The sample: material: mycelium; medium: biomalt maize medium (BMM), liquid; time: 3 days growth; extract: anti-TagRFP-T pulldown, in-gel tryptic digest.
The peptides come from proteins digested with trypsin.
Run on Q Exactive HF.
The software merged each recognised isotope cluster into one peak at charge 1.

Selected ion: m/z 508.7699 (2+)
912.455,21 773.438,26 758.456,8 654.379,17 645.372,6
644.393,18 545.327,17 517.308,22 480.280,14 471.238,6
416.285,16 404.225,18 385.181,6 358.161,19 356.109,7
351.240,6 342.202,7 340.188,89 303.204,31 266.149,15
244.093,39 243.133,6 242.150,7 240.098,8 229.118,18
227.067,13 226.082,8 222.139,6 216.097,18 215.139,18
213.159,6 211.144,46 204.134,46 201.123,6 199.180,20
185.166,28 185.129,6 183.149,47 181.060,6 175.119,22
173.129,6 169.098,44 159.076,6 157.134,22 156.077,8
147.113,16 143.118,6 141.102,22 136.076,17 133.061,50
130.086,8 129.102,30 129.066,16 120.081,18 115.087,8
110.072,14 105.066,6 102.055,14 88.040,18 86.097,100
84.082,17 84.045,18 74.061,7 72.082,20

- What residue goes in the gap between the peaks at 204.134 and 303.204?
  Peak-to-peak difference 99.070; matches valine (V), residue mass 99.068.

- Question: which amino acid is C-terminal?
  K = lysine.

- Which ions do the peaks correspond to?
  72.08 imm(V)
84.05 imm(E-H2O)
84.08 imm(K-NH3)
86.10 imm(L/I)
88.04 a1
102.06 imm(E)
129.10 y1-H2O
130.09 y1-NH3
147.11 y1
204.13 y2
216.10 a2
226.08 b2-H2O
227.07 b2-NH3
244.09 b2
303.20 y3
342.20 internal VEI
356.11 b3-NH3
358.16 internal EVE
416.29 y4
545.33 y5
644.39 y6
773.44 y7

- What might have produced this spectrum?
  DQEVEIVGK - fairly confident

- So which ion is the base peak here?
  The peak at m/z 86.097 is the ion imm(L/I), which here means the immonium ion of leucine or isoleucine.

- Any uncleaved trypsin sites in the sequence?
  None present.